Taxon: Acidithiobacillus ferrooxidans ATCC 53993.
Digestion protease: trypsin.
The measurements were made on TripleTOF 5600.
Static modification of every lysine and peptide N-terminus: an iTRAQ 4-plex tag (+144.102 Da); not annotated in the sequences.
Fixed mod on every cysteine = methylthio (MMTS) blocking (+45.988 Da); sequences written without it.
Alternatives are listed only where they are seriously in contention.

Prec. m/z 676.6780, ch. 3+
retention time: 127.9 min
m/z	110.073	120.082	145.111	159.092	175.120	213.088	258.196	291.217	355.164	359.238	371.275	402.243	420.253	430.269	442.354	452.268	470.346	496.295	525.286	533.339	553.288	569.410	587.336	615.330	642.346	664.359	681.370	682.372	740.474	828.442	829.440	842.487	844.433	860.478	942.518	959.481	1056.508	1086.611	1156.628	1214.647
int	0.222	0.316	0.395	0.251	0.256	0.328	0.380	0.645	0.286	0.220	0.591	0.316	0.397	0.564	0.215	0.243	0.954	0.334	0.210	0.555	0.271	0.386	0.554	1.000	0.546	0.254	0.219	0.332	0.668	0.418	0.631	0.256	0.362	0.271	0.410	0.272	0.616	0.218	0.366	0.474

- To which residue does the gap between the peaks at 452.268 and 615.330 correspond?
  Taking the difference yields 163.062, in agreement with tyrosine (Y), residue mass 163.063.

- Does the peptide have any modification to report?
  No, none to report.

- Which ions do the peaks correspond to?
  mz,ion
615.330,b4
1056.508,y10
430.269,y4
587.336,a4
642.346,y6
844.433,y8
120.082,imm(F)
175.120,y1
452.268,b3
110.073,imm(H)
359.238,y3

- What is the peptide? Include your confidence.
  HLGYPFLPDMAPDAALR (0.99)

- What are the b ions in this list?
  b3 and b4.

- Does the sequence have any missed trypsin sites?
  No missed cleavages.